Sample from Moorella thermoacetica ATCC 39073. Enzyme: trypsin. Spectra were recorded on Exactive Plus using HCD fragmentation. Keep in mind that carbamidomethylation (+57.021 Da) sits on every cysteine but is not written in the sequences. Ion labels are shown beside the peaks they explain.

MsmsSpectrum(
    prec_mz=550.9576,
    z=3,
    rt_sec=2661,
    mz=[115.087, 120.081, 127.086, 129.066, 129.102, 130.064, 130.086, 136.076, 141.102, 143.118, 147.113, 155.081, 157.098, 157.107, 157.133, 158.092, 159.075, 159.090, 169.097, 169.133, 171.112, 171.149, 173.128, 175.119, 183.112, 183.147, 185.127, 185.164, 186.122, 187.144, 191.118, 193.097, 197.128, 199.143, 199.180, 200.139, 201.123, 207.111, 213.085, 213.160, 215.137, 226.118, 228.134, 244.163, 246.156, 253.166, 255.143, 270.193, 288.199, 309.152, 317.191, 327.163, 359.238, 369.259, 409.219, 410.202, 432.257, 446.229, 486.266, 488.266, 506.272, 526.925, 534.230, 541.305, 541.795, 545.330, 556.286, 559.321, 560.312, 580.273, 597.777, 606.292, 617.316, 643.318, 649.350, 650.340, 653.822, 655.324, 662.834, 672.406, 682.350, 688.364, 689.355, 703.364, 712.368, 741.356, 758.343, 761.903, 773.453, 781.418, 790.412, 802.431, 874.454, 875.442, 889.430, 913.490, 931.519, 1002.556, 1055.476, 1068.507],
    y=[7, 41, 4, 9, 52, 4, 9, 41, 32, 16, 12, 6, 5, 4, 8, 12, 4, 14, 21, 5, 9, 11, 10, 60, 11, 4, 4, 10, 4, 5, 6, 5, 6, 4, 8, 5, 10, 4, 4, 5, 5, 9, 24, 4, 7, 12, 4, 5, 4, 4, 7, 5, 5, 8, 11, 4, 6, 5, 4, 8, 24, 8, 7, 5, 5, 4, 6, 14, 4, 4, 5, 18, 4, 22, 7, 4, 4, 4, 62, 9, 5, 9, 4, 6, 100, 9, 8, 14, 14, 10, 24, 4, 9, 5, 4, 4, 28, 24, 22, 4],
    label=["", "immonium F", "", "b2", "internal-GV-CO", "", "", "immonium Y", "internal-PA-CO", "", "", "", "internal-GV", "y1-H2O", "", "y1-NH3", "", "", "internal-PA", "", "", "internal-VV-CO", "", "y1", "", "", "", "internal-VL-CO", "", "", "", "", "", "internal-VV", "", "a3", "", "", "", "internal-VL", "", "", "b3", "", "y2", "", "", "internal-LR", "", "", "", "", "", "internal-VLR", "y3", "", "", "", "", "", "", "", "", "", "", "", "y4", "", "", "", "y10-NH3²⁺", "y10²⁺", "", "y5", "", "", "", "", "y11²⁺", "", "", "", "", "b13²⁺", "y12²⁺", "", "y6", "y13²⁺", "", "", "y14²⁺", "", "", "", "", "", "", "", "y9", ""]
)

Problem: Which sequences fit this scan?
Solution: AGVVLRPAEDSFYAR
Match probability: 99%

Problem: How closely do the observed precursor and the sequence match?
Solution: Since the calculated m/z is 550.9581, the error works out to -1.0 ppm.

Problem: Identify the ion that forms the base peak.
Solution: m/z 712.368, ion y12²⁺, the last 12 residues (VLRPAEDSFYAR), charge 2+.